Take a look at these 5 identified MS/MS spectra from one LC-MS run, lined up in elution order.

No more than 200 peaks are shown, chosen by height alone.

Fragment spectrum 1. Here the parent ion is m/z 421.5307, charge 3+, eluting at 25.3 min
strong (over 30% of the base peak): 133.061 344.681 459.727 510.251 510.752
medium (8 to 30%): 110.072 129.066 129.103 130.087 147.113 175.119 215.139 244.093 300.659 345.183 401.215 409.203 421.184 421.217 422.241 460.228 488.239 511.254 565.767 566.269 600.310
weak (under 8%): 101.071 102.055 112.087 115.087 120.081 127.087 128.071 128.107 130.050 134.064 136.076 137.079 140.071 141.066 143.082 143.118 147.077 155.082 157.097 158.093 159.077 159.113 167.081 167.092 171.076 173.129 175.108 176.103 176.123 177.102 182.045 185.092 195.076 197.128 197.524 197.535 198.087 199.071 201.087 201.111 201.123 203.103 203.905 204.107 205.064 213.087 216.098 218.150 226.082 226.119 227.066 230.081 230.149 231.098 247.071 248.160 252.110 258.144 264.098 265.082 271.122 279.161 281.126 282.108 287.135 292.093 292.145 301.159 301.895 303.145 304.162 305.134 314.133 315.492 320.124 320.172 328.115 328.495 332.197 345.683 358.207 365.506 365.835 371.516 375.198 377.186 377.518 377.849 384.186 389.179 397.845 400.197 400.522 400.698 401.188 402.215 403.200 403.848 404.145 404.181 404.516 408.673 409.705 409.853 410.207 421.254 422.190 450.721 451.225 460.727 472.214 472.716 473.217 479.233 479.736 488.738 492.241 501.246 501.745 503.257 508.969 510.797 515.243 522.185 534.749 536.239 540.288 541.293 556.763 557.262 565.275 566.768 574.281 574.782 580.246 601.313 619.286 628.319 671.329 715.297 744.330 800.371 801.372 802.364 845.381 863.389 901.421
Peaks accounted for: 175.119 y1 +R, 304.162 y2 +E, 401.215 y3 +P, 201.111 y3 2+, 279.161 y4 2+ +R, 344.681 y5 2+ +M, 409.203 y6 2+ +E, 459.727 y7 2+ +T, 510.251 y8 2+ +T, 574.281 y9 2+ +Q, 244.093 b2 +N(+0.98)Q, 158.093 y1-NH3, 287.135 y2-NH3, 384.186 y3-NH3, 540.288 y4-NH3, 671.329 y5-NH3, 800.371 y6-NH3, 400.197 y6-H2O 2+, 901.421 y7-NH3, 450.721 y7-H2O 2+, 501.246 y8-H2O 2+, 565.275 y9-H2O 2+, 565.767 y9-NH3 2+, 226.082 b2-H2O, 227.066 b2-NH3, 328.115 b3-NH3, 216.098 a2, 175.108 internal-TT-CO, 185.092 internal-TT-H2O, 203.103 internal-TT, 213.087 internal-TE-H2O, 231.098 internal-TE, 101.071 imm Q, 102.055 imm E, 112.087 imm R-NH3, 176.123 y1 M+1, 204.107 internal-TT M+1, 345.183 y5 2+ M+1, 345.683 y5 2+ M+2, 400.698 y6-H2O 2+ M+1, 402.215 y3 M+1, 409.705 y6 2+ M+1, 410.207 y6 2+ M+2, 451.225 y7-H2O 2+ M+1, 460.228 y7 2+ M+1, 460.727 y7 2+ M+2, 501.745 y8-H2O 2+ M+1, 510.752 y8 2+ M+1, 511.254 y8 2+ M+2, 541.293 y4-NH3 M+1, 566.269 y9-NH3 2+ M+1, 566.768 y9-NH3 2+ M+2, 574.782 y9 2+ M+1, 801.372 y6-NH3 M+1
Possible peptides: {"N(+0.98)QTTEMRPER": 0.95}

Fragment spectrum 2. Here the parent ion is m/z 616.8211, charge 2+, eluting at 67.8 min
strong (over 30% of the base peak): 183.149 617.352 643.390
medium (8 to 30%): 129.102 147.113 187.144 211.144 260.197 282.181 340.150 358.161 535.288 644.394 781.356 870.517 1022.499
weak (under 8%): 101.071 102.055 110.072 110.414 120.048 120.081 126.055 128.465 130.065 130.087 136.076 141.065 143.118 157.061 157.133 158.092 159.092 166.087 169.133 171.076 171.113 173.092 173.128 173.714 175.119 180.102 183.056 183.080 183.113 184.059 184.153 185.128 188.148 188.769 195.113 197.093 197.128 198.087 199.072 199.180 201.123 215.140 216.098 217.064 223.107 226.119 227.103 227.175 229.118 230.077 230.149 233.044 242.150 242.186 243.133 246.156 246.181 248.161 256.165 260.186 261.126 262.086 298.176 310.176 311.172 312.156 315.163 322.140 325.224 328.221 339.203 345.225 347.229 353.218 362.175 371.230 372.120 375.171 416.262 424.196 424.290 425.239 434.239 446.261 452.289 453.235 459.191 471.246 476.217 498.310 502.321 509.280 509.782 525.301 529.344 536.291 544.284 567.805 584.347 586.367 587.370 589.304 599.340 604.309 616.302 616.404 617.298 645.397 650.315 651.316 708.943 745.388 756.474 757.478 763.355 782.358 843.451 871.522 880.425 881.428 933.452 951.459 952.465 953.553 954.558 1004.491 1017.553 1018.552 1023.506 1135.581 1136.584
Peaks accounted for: 147.113 y1 +K, 248.161 y2 +T, 434.239 y3 +W, 535.288 y4 +T, 650.315 y5 +N(+0.98), 781.356 y6 +M, 880.425 y7 +V, 951.459 y8 +A, 1022.499 y9 +A, 1135.581 y10 +I, 211.144 b2 +PI, 282.181 b3 +A, 353.218 b4 +A, 452.289 b5 +V, 129.102 y1-H2O, 130.087 y1-NH3, 230.149 y2-H2O, 933.452 y8-H2O, 1004.491 y9-H2O, 183.149 a2, 325.224 a4, 424.290 a5, 242.150 internal-AAV, 256.165 internal-IAA, 159.092 imm W, 184.153 a2 M+1, 536.291 y4 M+1, 651.316 y5 M+1, 782.358 y6 M+1, 881.428 y7 M+1, 952.465 y8 M+1, 1023.506 y9 M+1, 1136.584 y10 M+1
Possible peptides: {"PIAAVMN(+0.98)TWTK": 0.99}

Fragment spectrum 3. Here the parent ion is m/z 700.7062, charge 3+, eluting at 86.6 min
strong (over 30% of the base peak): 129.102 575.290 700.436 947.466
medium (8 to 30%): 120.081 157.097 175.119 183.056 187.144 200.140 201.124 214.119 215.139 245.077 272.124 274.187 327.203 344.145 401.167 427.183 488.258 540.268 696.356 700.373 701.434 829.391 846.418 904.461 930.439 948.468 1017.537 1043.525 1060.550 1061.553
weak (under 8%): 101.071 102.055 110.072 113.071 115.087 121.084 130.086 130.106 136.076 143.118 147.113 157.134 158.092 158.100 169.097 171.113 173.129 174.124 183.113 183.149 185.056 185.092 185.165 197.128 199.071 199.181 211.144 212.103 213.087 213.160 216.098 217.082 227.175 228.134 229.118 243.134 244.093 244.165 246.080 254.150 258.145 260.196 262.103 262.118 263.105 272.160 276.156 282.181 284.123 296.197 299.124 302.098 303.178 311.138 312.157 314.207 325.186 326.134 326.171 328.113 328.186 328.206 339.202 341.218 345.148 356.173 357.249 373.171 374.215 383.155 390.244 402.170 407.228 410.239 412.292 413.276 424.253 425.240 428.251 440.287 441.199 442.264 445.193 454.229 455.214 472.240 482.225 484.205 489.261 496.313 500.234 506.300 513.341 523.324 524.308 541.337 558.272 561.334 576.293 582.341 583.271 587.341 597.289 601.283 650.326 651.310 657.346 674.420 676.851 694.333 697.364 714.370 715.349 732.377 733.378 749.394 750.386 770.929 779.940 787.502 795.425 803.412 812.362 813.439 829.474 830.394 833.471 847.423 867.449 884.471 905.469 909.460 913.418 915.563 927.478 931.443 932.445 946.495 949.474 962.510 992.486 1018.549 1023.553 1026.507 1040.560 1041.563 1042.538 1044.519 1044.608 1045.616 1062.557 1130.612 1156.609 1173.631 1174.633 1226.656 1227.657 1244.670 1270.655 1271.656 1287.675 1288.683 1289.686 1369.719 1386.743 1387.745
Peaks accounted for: 175.119 y1 +R, 303.178 y2 +Q, 374.215 y3 +A, 488.258 y4 +N, 575.290 y5 +S, 732.377 y6 +R(+0.98), 846.418 y7 +N, 947.466 y8 +T, 1060.550 y9 +L, 1173.631 y10 +I, 1287.675 y11 +N, 1386.743 y12 +V, 157.097 b2 +GV, 272.124 b3 +D, 401.167 b4 +E, 500.234 b5 +V, 601.283 b6 +T, 714.370 b7 +I, 813.439 b8 +V, 927.478 b9 +N, 1040.560 b10 +I, 158.092 y1-NH3, 715.349 y6-NH3, 829.391 y7-NH3, 930.439 y8-NH3, 1042.538 y9-H2O, 1043.525 y9-NH3, 1156.609 y10-NH3, 1270.655 y11-NH3, 1369.719 y12-NH3, 383.155 b4-H2O, 482.225 b5-H2O, 583.271 b6-H2O, 696.356 b7-H2O, 795.425 b8-H2O, 909.460 b9-H2O, 129.102 a2, 373.171 a4, 472.240 a5, 173.129 internal-VT-CO, 183.113 internal-VT-H2O, 185.165 internal-IV-CO, 187.144 internal-TI-CO, 197.128 internal-TI-H2O, 199.181 internal-IL-CO, 200.140 internal-NI-CO, 201.124 internal-VT, 213.160 internal-IV, 214.119 internal-VN, 215.139 internal-TI, 216.098 internal-TN, 217.082 internal-DE-CO, 227.175 internal-IL, 228.134 internal-NI, 229.118 internal-EV, 245.077 internal-DE, 296.197 internal-VTI-H2O, 314.207 internal-VTI, 326.134 internal-VDE-H2O, 327.203 internal-IVN, 341.218 internal-NIL, 344.145 internal-VDE, 413.276 internal-VTIV, 428.251 internal-TIVN, 440.287 internal-IVNI, 442.264 internal-NILT, 445.193 internal-DEVT, 101.071 imm Q, 102.055 imm E, 130.106 a2 M+1, 158.100 b2 M+1, 246.080 internal-DE M+1, 328.206 internal-IVN M+1, 345.148 internal-VDE M+1, 402.170 b4 M+1, 489.261 y4 M+1, 576.293 y5 M+1, 697.364 b7-H2O M+1, 733.378 y6 M+1, 830.394 y7-NH3 M+1, 847.423 y7 M+1, 931.443 y8-NH3 M+1, 932.445 y8-NH3 M+2, 948.468 y8 M+1, 949.474 y8 M+2, 1041.563 b10 M+1, 1061.553 y9 M+1, 1062.557 y9 M+2, 1174.633 y10 M+1, 1271.656 y11-NH3 M+1, 1288.683 y11 M+1, 1289.686 y11 M+2, 1387.745 y12 M+1
Possible peptides: {"GVDEVTIVNILTNR(+0.98)SNAQR": 0.99}

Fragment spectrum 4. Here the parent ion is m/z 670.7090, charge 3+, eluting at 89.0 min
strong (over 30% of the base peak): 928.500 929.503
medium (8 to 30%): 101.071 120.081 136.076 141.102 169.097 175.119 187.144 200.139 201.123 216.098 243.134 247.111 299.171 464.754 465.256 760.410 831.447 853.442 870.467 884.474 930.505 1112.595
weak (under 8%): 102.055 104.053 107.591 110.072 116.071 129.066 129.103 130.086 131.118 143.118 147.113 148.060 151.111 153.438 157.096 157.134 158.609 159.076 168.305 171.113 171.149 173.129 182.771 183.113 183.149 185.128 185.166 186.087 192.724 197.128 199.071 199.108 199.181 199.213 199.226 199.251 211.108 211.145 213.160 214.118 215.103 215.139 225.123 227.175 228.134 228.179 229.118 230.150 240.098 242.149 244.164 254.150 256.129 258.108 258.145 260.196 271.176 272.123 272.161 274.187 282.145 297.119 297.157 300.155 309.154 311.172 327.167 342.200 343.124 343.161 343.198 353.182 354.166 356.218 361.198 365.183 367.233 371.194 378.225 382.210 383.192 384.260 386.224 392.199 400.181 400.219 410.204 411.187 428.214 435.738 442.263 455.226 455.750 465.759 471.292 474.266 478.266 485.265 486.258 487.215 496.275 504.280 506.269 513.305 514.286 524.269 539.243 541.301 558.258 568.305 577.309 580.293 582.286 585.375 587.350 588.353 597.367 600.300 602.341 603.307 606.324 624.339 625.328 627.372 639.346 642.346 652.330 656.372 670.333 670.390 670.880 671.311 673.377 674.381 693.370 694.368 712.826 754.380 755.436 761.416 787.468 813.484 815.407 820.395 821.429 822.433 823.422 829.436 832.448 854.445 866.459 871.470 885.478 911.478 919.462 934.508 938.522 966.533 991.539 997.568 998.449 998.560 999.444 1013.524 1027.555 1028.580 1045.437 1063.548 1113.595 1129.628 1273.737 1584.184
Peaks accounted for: 175.119 y1 +R, 361.198 y2 +W, 602.341 y4 +QL, 673.377 y5 +A, 760.410 y6 +S, 831.447 y7 +A, 928.500 y8 +P, 464.754 y8 2+, 514.286 y9 2+ +V, 656.372 b6, 755.436 b7 +V, 378.225 b7 2+, 870.467 b8 +D, 435.738 b8 2+, 911.478 y8-NH3, 455.750 y8-H2O 2+, 639.346 b6-NH3, 853.442 b8-NH3, 966.533 b9-NH3, 256.129 internal-PAS, 272.123 internal-GVD, 327.167 internal-PASA, 400.219 internal-SAQL, 455.226 internal-PASAQ, 568.305 internal-PASAQL, 101.071 imm Q, 465.256 y8 2+ M+1, 465.759 y8 2+ M+2, 761.416 y6 M+1, 832.448 y7 M+1, 854.445 b8-NH3 M+1, 871.470 b8 M+1, 929.503 y8 M+1, 930.505 y8 M+2
Possible peptides: {"RILSQ(+0.98)GVDLVPASAQLWR": 0.98}

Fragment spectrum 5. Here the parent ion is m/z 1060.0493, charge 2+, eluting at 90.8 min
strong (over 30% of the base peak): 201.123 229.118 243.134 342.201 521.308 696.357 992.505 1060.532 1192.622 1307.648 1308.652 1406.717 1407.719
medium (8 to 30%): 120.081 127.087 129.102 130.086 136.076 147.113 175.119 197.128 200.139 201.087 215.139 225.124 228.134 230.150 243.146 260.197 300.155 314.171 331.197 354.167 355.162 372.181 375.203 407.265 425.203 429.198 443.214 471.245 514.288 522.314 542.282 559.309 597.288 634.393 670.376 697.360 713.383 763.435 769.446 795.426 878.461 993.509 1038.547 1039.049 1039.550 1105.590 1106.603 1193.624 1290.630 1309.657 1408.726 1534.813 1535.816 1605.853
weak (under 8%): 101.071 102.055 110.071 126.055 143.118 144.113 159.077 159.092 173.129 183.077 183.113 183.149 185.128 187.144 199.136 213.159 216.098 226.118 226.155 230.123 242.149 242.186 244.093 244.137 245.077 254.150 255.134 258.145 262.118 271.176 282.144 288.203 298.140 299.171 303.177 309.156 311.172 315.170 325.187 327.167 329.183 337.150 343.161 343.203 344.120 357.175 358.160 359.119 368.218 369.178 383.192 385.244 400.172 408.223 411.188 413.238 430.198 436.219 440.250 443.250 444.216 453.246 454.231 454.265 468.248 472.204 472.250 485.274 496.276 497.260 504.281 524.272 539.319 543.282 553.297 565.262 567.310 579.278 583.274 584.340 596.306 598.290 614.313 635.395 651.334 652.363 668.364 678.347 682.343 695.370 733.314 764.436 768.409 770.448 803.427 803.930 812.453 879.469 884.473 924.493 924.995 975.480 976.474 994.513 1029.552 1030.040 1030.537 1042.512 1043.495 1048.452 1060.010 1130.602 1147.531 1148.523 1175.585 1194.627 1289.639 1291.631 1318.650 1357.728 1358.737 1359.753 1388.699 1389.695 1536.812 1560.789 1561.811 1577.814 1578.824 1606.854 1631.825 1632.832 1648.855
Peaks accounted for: 147.113 y1 +K, 260.197 y2 +L, 407.265 y3 +F, 521.308 y4 +N, 634.393 y5 +I, 763.435 y6 +E, 878.461 y7 +D, 992.505 y8 +N, 1105.590 y9 +L, 553.297 y9 2+, 1192.622 y10 +S, 1307.648 y11 +D, 1406.717 y12 +V, 1577.814 y13 +K(+43.01), 1648.855 y14 +A, 229.118 b2 +VE, 342.201 b3 +L, 471.245 b4 +E, 542.282 b5 +A, 713.383 b6 +K(+43.01), 812.453 b7 +V, 129.102 y1-H2O, 130.086 y1-NH3, 242.186 y2-H2O, 504.281 y4-NH3, 975.480 y8-NH3, 1175.585 y10-NH3, 1289.639 y11-H2O, 1290.630 y11-NH3, 1388.699 y12-H2O, 1389.695 y12-NH3, 1560.789 y13-NH3, 1631.825 y14-NH3, 524.272 b5-H2O, 695.370 b6-H2O, 696.357 b6-NH3, 795.426 b7-NH3, 201.123 a2, 443.250 a4, 514.288 a5, 183.077 internal-EA-H2O, 200.139 internal-LN-CO, 201.087 internal-EA, 215.139 internal-EL-CO, 225.124 internal-EL-H2O, 228.134 internal-LN, 243.134 internal-EL, 243.146 internal-AK(+43.01), 245.077 internal-DE, 262.118 internal-NF, 271.176 internal-K(+43.01)V, 314.171 internal-LEA, 343.161 internal-LND, 357.175 internal-EIN, 358.160 internal-DEI, 359.119 internal-NDE, 375.203 internal-INF, 443.214 internal-ELEA, 472.204 internal-LNDE, 485.274 internal-LEAK(+43.01), 102.055 imm E, 120.081 imm F, 230.123 b2 M+1, 244.137 internal-EL M+1, 343.203 b3 M+1, 444.216 internal-ELEA M+1, 472.250 b4 M+1, 522.314 y4 M+1, 543.282 b5 M+1, 635.395 y5 M+1, 697.360 b6-NH3 M+1, 764.436 y6 M+1, 879.469 y7 M+1, 993.509 y8 M+1, 994.513 y8 M+2, 1193.624 y10 M+1, 1194.627 y10 M+2, 1291.631 y11-NH3 M+1, 1308.652 y11 M+1, 1309.657 y11 M+2, 1407.719 y12 M+1, 1408.726 y12 M+2, 1578.824 y13 M+1, 1632.832 y14-NH3 M+1
Possible peptides: {"VELEAK(+43.01)VDSLNDEINFLK": 0.99}

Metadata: Taxon: Homo sapiens. The sample: material: saliva; clinical group: healthy; fraction: 4. enzyme=trypsin. The peptide ions were fragmented by HCD.